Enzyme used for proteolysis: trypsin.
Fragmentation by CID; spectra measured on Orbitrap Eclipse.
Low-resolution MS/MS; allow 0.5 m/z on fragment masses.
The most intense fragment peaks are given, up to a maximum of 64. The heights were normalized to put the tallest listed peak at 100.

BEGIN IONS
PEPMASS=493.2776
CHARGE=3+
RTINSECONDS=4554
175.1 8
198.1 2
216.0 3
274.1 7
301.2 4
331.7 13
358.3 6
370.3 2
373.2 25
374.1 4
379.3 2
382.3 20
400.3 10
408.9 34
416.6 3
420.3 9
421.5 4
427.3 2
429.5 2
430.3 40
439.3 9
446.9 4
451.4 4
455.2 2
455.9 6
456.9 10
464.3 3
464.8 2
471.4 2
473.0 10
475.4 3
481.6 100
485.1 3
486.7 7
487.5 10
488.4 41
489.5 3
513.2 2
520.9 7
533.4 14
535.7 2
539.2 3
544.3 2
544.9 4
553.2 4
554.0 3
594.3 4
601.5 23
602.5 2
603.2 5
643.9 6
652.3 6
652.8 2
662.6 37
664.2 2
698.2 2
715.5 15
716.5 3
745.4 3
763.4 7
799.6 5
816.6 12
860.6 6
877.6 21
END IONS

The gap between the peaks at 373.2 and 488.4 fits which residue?
gap=115.2; residue=aspartate (D); residue mass=115.0

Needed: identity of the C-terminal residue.
Arginine, R.

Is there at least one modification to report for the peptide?
Yes (a TMTpro tag on the N-terminus).

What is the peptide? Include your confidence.
[+304.2071]-DIETNLDVVR (secure, 99%)

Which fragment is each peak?
175.1 is y1 | 274.1 is y2 | 373.2 is y3 | 488.4 is y4 | 601.5 is y5 | 715.5 is y6 | 358.3 is y6++ | 816.6 is y7 | 408.9 is y7++ | 420.3 is b1 | 533.4 is b2 | 662.6 is b3 | 763.4 is b4 | 382.3 is b4++ | 877.6 is b5 | 439.3 is b5++ | 430.3 is b5-H2O++ | 374.1 is y3 13C | 489.5 is y4 13C | 602.5 is y5 13C | 716.5 is y6 13C

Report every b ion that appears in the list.
b1, b2, b3, b4 and b5.